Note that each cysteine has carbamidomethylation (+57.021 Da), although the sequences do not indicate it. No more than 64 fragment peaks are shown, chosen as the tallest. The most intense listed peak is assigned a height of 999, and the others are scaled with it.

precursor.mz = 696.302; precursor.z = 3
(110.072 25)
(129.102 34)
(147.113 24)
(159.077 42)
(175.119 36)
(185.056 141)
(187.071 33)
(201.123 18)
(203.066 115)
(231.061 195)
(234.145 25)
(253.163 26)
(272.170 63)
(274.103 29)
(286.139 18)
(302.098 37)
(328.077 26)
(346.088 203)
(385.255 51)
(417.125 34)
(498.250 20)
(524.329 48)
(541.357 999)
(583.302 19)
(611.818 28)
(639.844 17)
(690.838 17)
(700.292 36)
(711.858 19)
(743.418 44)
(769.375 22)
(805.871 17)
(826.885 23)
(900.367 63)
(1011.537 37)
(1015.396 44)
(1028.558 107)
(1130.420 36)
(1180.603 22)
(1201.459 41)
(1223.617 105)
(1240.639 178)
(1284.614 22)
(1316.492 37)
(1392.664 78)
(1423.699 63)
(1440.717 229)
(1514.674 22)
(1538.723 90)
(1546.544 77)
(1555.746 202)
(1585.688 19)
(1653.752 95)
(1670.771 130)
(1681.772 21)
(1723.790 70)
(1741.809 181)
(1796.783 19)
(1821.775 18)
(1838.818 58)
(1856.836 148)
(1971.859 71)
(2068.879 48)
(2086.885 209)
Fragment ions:
175.119 → y1
272.170 → y2
541.357 → y4
743.418 → y6
1028.558 → y8
1240.639 → y10
1440.717 → y12
1555.746 → y13
1670.771 → y14
1741.809 → y15
1856.836 → y16
1971.859 → y17
231.061 → b2
346.088 → b3
417.125 → b4
1546.544 → b14
524.329 → y4-NH3
1011.537 → y8-NH3
1223.617 → y10-NH3
611.818 → y10-H2O++
1423.699 → y12-NH3
711.858 → y12-H2O++
1538.723 → y13-NH3
769.375 → y13-H2O++
1653.752 → y14-NH3
826.885 → y14-H2O++
1723.790 → y15-H2O
1838.818 → y16-H2O
328.077 → b3-H2O
203.066 → a2
2086.885 → precursor
159.077 → int(DA-CO)
187.071 → int(DA)
302.098 → int(DDA)
700.292 → int(PDRESD)
Call: DDDADDAEPDRESDIRPR
Confidence: 0.99
Modifications: none
Theoretical neutral mass: 2085.8835 Da
Matched intensity: 81%
Bonds covered: 12 of 17
Measured neutral mass: 2085.884 Da
Residues whose order the peaks leave open: A7-E8, P9-D10, R11-E12, S13-D14, I15-R16

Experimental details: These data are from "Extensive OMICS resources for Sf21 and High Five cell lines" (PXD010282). Species in the dataset: Spodoptera frugiperda and Trichoplusia ni. Digest: trypsin. Where isotope peaks gave a fragment's charge, it was converted to its singly charged m/z.